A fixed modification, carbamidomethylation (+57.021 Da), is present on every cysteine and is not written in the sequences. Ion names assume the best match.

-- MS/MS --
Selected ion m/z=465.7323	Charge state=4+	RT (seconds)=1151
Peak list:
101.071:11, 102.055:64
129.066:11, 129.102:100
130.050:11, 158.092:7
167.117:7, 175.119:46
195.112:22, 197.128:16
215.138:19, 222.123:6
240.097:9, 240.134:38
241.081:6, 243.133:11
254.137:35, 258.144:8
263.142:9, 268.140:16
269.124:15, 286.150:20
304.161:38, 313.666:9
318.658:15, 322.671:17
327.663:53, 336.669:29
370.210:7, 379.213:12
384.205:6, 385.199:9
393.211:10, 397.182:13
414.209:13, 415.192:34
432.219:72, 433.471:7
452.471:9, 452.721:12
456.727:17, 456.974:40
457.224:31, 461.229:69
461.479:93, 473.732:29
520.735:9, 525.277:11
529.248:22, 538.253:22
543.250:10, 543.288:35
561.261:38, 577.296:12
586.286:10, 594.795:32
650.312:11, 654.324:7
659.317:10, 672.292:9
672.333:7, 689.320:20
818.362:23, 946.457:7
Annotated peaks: 175.119 y1 +R, 304.161 y2 +E, 432.219 y3 +Q, 561.261 y4 +E, 689.320 y5 +Q, 818.362 y6 +E, 946.457 y7 +K, 473.732 y7++, 538.253 y8++ +E, 594.795 y9++ +L, 659.317 y10++ +E, 433.471 y13++++ +REK, 286.150 b2 +ER, 415.192 b3 +E, 543.288 b4 +K, 672.333 b5 +E, 336.669 b5++, 393.211 b6++ +L, 158.092 y1-NH3, 414.209 y3-H2O, 543.250 y4-H2O, 672.292 y5-NH3, 529.248 y8-H2O++, 586.286 y9-NH3++, 650.312 y10-H2O++, 268.140 b2-H2O, 269.124 b2-NH3, 397.182 b3-H2O, 525.277 b4-H2O, 263.142 b4-H2O++, 654.324 b5-H2O, 327.663 b5-H2O++, 384.205 b6-H2O++, 577.296 b9-H2O++, 102.055 a1, 461.229 parent-H2O++++, 461.479 parent-NH3++++, 215.138 EL-CO internal, 240.134 EK-H2O internal, 243.133 EL internal, 258.144 EK internal, 101.071 imm. Q
Top candidate: EREKELEKEQEQER - 99%
Modifications: none | Share of listed intensity explained: 71% | Bond coverage: 13 of 13 | Protein: Protein PRRC2C (PRRC2C, Q9Y520) | Species: Homo sapiens | Order not fixed by the main ion series: none

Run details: Organism of origin: Homo sapiens. Conditions of this sample: method: strong cation exchange fractionation; extract: strong cation exchange peptide fraction; fraction: SCX fraction 5. Proteins were digested with trypsin. Fragmentation: HCD.